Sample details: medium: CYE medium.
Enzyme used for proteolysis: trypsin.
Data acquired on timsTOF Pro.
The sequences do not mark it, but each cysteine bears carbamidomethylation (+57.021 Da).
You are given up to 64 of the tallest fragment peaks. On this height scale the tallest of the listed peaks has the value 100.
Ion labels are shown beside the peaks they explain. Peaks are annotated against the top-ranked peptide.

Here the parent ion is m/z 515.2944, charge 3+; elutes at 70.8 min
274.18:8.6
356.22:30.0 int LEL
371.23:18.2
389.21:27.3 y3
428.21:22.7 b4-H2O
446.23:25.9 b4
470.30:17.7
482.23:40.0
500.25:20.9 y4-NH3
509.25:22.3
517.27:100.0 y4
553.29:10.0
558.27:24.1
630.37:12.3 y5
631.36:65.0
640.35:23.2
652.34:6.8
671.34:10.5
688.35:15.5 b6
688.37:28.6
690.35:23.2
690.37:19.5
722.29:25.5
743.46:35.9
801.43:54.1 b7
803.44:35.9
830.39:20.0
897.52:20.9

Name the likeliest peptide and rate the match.
  TSKELELLLQDVR [very strong, 99%]

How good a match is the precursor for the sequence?
Referenced to the computed m/z of 515.2945, the error is -0.2 ppm.